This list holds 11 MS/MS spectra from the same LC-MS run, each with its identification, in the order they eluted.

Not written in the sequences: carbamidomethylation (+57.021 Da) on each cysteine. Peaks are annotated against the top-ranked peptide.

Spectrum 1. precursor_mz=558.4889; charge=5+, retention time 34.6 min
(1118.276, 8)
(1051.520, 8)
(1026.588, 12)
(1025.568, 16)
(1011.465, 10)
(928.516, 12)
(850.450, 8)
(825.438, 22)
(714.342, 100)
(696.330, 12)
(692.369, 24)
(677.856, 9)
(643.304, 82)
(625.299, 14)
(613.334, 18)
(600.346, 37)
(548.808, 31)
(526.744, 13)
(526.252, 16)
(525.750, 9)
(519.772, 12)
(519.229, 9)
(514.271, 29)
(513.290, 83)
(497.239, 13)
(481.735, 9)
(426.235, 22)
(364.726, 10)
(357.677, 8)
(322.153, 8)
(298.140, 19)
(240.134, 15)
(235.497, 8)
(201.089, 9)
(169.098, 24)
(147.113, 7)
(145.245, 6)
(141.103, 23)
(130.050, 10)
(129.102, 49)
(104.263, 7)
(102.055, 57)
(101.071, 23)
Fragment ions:
  101.071 immonium Q
  102.055 immonium E
  141.103 int(AP-28)
  169.098 int(AP)
  240.134 b2-17
  298.140 int(EAP)
  322.153 b5(2+)
  357.677 b6(2+)
  364.726 y6(2+)
  426.235 int(PAEK)
  497.239 b4-17
  513.290 y9(2+)
  514.271 b4
  548.808 y10(2+)
  600.346 y5
  613.334 y11(2+)
  625.299 b5-18
  643.304 b5
  692.369 y19(3+)
  696.330 b6-18
  714.342 b6
  825.438 y15(2+)
  928.516 y8
  1011.465 b9
  1025.568 y9
Sequence: KQQEEAPAEKPAQQEAPAEKPKAER
Certainty: fairly confident
Precursor mass error: -2.5 ppm
Neutral mass: 2787.408 Da
Residues the ladder does not order: K1-E4, P7-E9, P11-Q14, A18-E19, P21-R25

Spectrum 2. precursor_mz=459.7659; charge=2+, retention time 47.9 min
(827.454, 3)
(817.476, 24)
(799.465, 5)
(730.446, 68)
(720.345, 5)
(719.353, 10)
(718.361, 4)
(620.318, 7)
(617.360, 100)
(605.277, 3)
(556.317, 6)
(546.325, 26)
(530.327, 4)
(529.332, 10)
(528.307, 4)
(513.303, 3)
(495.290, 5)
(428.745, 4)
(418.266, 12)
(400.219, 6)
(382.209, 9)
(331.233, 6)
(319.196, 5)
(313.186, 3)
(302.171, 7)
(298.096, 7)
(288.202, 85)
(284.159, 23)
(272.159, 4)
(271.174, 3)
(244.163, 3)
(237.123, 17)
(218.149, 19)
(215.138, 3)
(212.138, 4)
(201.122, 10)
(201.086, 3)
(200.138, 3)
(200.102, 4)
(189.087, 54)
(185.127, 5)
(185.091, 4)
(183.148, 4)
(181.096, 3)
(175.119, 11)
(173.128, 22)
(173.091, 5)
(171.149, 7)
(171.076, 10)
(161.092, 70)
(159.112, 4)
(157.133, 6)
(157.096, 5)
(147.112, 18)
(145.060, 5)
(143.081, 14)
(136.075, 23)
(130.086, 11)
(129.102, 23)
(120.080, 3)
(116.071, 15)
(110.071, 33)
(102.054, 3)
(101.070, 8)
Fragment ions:
  101.070 immonium Q
  129.102 y1-18
  130.086 y1-17
  147.112 y1
  157.133 int(LA-28)
  161.092 a2
  171.076 b2-18
  185.127 int(LA)
  189.087 b2
  200.102 int(AQ)
  200.138 y2-18
  201.122 y2-17
  218.149 y2
  272.159 int(SLA)
  284.159 b3-18
  302.171 b3
  313.186 int(LAQ)
  331.233 y3
  400.219 int(SLAQ)
  418.266 y4
  546.325 y5
  617.360 y6
  730.446 y7
  799.465 y8-18
  817.476 y8
Sequence: TSLAQSIAK
Certainty: confident
Precursor mass error: -1.0 ppm
Neutral mass: 917.517 Da
Residues the ladder does not order: none

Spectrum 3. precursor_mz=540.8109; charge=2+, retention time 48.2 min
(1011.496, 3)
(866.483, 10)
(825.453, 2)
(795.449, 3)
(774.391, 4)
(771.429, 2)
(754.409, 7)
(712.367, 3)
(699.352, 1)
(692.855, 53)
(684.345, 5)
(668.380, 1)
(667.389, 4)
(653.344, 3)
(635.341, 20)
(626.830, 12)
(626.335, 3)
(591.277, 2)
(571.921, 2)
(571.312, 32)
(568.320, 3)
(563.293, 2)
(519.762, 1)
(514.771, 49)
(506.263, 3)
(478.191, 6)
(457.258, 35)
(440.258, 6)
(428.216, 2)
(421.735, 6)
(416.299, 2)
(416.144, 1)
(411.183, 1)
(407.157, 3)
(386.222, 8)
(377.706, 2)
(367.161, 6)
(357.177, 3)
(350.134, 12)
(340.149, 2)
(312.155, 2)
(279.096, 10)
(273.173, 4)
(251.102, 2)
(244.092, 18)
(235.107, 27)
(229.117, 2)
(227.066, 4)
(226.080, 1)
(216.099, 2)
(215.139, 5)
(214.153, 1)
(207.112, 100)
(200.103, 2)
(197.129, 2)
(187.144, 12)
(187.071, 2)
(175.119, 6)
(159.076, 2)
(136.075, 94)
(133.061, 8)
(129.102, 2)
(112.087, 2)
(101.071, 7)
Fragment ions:
  101.071 immonium Q
  112.087 immonium R-17
  175.119 y1
  187.144 a2
  197.129 b2-18
  215.139 b2
  440.258 y4
  568.320 y5
  667.389 y6
  795.449 y7
  866.483 y8
Sequence: TLAQVQPAPR
Certainty: fairly confident
Precursor mass error: -1.4 ppm
Neutral mass: 1079.607 Da
Residues the ladder does not order: T1-L2, P7-P9

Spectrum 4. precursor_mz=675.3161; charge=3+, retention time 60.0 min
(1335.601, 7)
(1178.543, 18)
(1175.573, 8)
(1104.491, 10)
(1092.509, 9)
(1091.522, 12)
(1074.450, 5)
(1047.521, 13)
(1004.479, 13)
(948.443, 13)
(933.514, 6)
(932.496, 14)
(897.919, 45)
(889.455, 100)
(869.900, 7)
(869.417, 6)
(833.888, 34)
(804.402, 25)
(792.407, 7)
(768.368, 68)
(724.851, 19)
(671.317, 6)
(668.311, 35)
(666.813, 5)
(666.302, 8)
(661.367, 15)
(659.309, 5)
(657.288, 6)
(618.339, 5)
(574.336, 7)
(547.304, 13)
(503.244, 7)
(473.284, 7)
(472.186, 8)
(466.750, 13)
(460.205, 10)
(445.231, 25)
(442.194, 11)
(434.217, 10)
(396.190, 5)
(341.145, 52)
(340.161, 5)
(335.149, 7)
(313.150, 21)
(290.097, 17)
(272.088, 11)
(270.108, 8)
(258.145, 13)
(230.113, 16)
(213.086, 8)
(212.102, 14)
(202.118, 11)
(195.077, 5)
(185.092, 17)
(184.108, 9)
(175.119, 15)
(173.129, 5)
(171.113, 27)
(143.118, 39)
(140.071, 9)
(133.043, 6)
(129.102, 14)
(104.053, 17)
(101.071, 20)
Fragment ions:
  101.071 a1
  104.053 immonium M
  133.043 immonium C(cam)
  175.119 y1
  202.118 a2
  212.102 b2-18
  213.086 b2-17
  230.113 b2
  270.108 b3-17
  335.149 y2
  340.161 b4-18
  341.145 b4-17
  434.217 y3
  466.750 y8(2+)
  472.186 b5-17
  547.304 y4
  618.339 y5
  659.309 y11-18(2+)
  668.311 y11(2+)
  671.317 b7-18
  724.851 y12(2+)
  768.368 y13(2+)
  804.402 y7
  833.888 y14(2+)
  897.919 y16(2+)
  932.496 y8
  948.443 y17(2+)
  1047.521 y9
  1175.573 y10
  1335.601 y11
Sequence: QTGAMSICQDKEGALVCR
Certainty: confident
Precursor mass error: -1.0 ppm
Neutral mass: 2022.926 Da
Residues the ladder does not order: G3-A4, E12-G13
Probably mixed in: GISSDPMSTGAAVR (2+), giving b2 171.113, b3 258.145, b5 460.205, y5 473.284, y8 792.407, y9 889.455, y10 1004.479, y12 1178.543

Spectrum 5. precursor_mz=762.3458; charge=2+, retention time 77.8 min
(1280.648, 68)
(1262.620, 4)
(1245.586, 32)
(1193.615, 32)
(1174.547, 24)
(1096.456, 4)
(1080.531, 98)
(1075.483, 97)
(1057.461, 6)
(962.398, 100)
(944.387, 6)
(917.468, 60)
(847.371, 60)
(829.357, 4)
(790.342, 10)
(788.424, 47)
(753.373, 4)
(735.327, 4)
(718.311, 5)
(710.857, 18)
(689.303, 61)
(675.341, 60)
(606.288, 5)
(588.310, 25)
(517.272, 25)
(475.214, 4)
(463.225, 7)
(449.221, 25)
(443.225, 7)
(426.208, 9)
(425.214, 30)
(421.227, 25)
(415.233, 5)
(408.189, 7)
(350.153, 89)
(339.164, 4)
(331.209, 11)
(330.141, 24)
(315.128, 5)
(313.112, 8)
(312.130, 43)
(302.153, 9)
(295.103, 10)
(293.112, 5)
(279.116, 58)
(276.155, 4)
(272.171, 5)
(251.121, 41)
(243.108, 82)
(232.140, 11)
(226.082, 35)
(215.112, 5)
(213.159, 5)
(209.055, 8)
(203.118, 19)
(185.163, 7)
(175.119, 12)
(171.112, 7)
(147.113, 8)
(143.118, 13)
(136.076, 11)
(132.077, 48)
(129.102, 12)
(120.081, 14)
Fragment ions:
  120.081 immonium F
  143.118 int(AV-28)
  171.112 int(AV)
  175.119 y1
  185.163 int(VI-28)
  213.159 int(VI)
  251.121 a2
  279.116 b2
  302.153 int(MAV)
  350.153 b3
  421.227 a4
  449.221 b4
  689.303 y5
  790.342 y6
  829.357 y7-18
  847.371 y7
  944.387 y8-18
  962.398 y8
  1075.483 y9
  1174.547 y10
  1245.586 y11
Sequence: FMAVIDGTPECQR
Certainty: fairly confident
Precursor mass error: -9.0 ppm
Neutral mass: 1522.677 Da
Residues the ladder does not order: F1-M2, P9-Q12
Probably mixed in: NQSLYELSAGEVGR (2+), giving y2 232.140, b2 243.108, b3 330.141, y3 331.209, b4 443.225, y5 517.272, y6 588.310, b5 606.288, y7 675.341, b6 735.327, y8 788.424, y9 917.468, y10 1080.531, y11 1193.615, y12 1280.648

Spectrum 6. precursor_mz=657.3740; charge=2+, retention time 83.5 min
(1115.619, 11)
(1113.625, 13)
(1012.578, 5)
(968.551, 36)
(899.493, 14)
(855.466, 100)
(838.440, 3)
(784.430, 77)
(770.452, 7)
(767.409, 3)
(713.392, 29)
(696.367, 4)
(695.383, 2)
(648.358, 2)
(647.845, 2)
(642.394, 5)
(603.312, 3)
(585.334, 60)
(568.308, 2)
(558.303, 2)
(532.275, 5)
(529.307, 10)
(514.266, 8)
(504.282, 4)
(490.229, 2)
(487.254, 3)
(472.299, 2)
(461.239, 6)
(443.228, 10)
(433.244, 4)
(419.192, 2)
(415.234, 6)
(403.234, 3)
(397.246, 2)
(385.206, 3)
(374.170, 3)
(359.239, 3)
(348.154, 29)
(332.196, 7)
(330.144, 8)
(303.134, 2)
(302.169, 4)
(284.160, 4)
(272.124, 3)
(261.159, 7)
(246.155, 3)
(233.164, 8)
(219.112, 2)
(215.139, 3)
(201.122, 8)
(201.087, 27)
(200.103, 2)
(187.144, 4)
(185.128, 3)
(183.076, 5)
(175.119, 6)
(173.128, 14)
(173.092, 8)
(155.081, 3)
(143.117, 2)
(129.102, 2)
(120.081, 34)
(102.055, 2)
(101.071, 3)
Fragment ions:
  101.071 immonium Q
  102.055 immonium E
  173.128 a2
  175.119 y1
  201.122 b2
  284.160 b3-18
  302.169 b3
  397.246 b4-18
  529.307 y5
  642.394 y6
  770.452 y7
  899.493 y8
  1012.578 y9
  1113.625 y10
Sequence: TVTIEQIGSPIR
Certainty: fairly confident
Precursor mass error: -1.2 ppm
Species: Rhizobium johnstonii
Neutral mass: 1312.733 Da
Residues the ladder does not order: T1-V2, G8-I11
Probably mixed in: EAFLAAQPELAR (2+), giving b2 201.087, y2 246.155, b3 348.154, y3 359.239, b4 461.239, b5 532.275, y5 585.334, b6 603.312, y6 713.392, y7 784.430, y8 855.466, y9 968.551, y10 1115.619

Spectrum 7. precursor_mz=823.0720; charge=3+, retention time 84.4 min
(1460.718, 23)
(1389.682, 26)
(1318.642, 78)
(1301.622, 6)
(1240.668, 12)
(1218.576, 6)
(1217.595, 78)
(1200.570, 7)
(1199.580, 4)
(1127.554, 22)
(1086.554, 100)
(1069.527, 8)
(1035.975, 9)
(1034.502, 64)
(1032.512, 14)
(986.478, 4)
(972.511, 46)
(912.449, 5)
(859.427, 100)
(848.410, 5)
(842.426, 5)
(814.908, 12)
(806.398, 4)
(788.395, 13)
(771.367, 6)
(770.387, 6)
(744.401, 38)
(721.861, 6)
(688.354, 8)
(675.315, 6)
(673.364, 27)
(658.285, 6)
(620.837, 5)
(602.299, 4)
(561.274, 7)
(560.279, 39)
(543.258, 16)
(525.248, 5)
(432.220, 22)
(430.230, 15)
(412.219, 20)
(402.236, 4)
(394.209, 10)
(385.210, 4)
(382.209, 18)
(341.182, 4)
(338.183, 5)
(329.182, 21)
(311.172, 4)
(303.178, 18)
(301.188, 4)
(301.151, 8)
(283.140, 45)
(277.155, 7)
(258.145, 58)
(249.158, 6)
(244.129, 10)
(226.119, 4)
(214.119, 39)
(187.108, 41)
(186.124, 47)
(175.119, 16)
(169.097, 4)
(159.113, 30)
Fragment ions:
  175.119 y1
  186.124 a2
  214.119 b2
  226.119 int(GAP)
  283.140 b3-18
  301.151 b3
  338.183 y2
  382.209 b4-18
  848.410 y14(2+)
  912.449 y16(2+)
  1034.502 y18(2+)
  1127.554 y20(2+)
  1199.580 y10
Sequence: NVSVPFGAPNREPGSLYNTEYR
Certainty: fairly confident
Precursor mass error: +0.6 ppm
Species: Rhizobium johnstonii
Neutral mass: 2466.194 Da
Residues the ladder does not order: N1-V2, P5-F6, G7-A8, P9-E12, P13-E20
Probably mixed in: SVAATMNLDALQEQR (2+), giving b2 187.108, b3 258.145, y2 303.178, b4 329.182, b5 430.230, y3 432.220, y4 560.279, b6 561.274, y5 673.364, b7 675.315, y6 744.401, b8 788.395, y7 859.427, y8 972.511, y9 1086.554, y10 1217.595, y11 1318.642, y12 1389.682, y13 1460.718

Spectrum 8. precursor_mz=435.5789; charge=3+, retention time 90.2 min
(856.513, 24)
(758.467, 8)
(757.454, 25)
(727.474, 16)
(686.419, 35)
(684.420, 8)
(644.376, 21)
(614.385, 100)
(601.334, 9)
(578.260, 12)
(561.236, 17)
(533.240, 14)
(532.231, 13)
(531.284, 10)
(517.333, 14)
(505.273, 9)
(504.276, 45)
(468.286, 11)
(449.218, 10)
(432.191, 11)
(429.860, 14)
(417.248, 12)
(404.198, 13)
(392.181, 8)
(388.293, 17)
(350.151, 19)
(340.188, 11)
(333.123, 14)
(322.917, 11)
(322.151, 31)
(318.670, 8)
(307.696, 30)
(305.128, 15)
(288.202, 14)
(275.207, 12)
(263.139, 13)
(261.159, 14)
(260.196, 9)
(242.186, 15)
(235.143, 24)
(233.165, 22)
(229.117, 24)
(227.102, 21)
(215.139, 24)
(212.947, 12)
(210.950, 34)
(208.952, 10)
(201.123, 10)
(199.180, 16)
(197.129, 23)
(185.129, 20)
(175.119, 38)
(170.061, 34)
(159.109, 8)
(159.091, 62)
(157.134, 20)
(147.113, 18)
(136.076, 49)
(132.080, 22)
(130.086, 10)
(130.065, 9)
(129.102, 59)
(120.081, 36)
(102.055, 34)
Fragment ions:
  102.055 immonium E
  129.102 y1-18
  130.086 y1-17
  136.076 immonium Y
  147.113 y1
  159.091 immonium W
  275.207 y2
  307.696 y5(2+)
  322.151 a2
  340.188 int(EIP)
  350.151 b2
  388.293 y3
  392.181 int(YVE)
  449.218 b3
  517.333 y4
  578.260 b4
  614.385 y5
  727.474 y6
  856.513 y7
Sequence: WYVEIPELKK
Certainty: confident
Precursor mass error: -2.1 ppm
Neutral mass: 1303.715 Da
Residues the ladder does not order: W1-Y2

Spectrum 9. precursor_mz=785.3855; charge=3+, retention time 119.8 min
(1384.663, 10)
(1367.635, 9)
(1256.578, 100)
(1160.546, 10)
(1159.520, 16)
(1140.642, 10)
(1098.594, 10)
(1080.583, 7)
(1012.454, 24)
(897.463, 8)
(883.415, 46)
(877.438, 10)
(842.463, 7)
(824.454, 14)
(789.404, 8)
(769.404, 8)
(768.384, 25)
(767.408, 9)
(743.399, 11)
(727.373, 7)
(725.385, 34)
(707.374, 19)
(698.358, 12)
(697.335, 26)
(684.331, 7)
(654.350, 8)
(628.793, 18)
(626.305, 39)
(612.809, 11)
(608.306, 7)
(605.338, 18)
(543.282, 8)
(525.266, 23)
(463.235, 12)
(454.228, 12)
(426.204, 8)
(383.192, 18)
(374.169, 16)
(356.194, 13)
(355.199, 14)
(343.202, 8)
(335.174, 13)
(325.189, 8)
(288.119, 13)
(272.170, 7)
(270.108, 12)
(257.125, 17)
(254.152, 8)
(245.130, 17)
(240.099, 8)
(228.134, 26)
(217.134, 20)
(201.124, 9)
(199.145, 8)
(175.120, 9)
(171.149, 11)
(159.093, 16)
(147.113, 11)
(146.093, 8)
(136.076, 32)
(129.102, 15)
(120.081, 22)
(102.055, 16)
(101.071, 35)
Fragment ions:
  101.071 immonium Q
  102.055 a1
  120.081 immonium F
  129.102 y1-18
  136.076 immonium Y
  147.113 y1
  159.093 immonium W
  171.149 int(VV-28)
  199.145 int(VV)
  201.124 int(TV)
  217.134 int(PF-28)
  228.134 int(VQ)
  245.130 int(PF)
  257.125 int(QQ)
  270.108 b3-18
  288.119 b3
  335.174 y3
  356.194 int(VQQ)
  374.169 int(PFE)
  383.192 b4-18
  454.228 b5-18
  463.235 y4
  525.266 b6-18
  543.282 b6
  626.305 y5
  628.793 y10(2+)
  697.335 y6
  725.385 b8-18
  743.399 b8
  824.454 b9-18
  842.463 b9
  883.415 y7
  1012.454 y8
  1080.583 b11-18
  1098.594 b11
  1159.520 y9
  1256.578 y10
Sequence: EGTIAATVVQQPFEWAYQGMK
Certainty: confident
Precursor mass error: -2.8 ppm
Neutral mass: 2353.135 Da
Residues the ladder does not order: E1-T3, I4-A6, T7-V8, G19-M20

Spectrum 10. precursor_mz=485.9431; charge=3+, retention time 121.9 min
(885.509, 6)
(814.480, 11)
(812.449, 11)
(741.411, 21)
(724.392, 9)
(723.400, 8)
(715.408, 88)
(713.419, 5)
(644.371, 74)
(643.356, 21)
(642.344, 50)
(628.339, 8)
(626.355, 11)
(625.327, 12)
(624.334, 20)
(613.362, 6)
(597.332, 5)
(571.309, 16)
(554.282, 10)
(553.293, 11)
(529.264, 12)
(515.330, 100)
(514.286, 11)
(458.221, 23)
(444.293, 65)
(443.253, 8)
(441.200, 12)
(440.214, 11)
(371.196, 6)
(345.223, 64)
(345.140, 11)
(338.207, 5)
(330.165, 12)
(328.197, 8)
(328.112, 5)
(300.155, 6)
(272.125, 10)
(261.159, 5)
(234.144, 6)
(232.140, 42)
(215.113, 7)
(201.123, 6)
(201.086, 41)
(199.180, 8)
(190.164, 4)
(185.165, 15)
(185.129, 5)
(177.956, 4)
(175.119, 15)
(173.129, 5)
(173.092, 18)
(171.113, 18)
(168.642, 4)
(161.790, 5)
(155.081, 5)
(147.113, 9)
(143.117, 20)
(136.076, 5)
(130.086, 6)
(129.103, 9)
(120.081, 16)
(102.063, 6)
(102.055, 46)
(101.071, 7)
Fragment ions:
  101.071 a1
  102.055 immonium E
  143.117 int(AV-28)
  171.113 int(AV)
  173.092 int(AE-28)
  175.119 y1
  185.129 int(IA)
  201.086 int(AE)
  215.113 y2-17
  232.140 y2
  272.125 int(AEA)
  300.155 int(VAE)
  328.112 b3-17
  328.197 y3-17
  330.165 int(SEI)
  345.140 b3
  345.223 y3
  440.214 b4-18
  441.200 b4-17
  443.253 y13(3+)
  444.293 y4
  458.221 b4
  515.330 y5
  553.293 b5-18
  554.282 b5-17
  571.309 b5
  624.334 b6-18
  626.355 y6-18
  642.344 b6
  644.371 y6
  713.419 a7
  715.408 y7
  723.400 b7-18
  724.392 b7-17
  741.411 b7
  812.449 b8
  814.480 y8
  885.509 y9
Sequence: QSEIIAVAEAVLGR
Certainty: confident
Precursor mass error: -1.2 ppm
Neutral mass: 1454.807 Da
Residues the ladder does not order: S2-E3

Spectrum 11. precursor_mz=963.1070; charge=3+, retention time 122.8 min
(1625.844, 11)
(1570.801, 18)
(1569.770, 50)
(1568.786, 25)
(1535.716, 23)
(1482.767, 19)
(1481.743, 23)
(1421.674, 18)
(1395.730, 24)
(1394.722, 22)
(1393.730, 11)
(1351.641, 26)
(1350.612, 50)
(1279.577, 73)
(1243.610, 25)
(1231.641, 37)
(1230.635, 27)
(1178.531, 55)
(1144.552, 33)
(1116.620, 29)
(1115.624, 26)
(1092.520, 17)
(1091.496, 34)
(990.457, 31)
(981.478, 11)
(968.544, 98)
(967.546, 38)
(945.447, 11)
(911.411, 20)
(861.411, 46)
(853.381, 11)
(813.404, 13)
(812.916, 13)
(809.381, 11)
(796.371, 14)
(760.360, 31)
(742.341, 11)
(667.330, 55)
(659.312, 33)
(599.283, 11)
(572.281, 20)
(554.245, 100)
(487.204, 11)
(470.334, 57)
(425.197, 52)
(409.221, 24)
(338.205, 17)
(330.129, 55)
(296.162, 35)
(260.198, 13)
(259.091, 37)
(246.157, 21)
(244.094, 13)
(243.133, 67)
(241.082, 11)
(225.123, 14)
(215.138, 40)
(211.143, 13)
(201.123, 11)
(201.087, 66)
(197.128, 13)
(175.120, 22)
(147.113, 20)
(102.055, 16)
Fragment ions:
  102.055 immonium E
  175.120 y1
  197.128 a2
  201.087 int(AE)
  215.138 int(EI-28)
  225.123 b2
  241.082 int(EE-18)
  243.133 int(EI)
  244.094 int(GGE)
  246.157 y2
  259.091 int(EE)
  296.162 b3
  330.129 int(AEE)
  409.221 y3
  425.197 b4
  487.204 int(EIED)
  554.245 b5
  572.281 y4
  659.312 y5
  667.330 b6
  742.341 y6-18
  760.360 y6
  796.371 b7
  809.381 y15-17(2+)
  861.411 y7
  911.411 b8
  990.457 y8
  1091.496 y9
  1178.531 y10
  1279.577 y11
  1350.612 y12
  1421.674 y13
  1535.716 y14
Sequence: (-17.03)-QIAEEIEDVGGEVNAATSTETTSYYAR
Certainty: confident
Precursor mass error: -1.8 ppm
Neutral mass: 2886.299 Da
Residues the ladder does not order: Q1-I2, V9-V13

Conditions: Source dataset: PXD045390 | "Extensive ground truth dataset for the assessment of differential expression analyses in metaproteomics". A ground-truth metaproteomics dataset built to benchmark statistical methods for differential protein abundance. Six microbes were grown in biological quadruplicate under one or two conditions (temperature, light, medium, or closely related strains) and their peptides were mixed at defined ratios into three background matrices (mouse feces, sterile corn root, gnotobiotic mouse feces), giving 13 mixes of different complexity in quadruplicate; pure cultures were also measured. Digestion: trypsin. Fragmentation was carried out by HCD, with Orbitrap Exploris 480 as the instrument.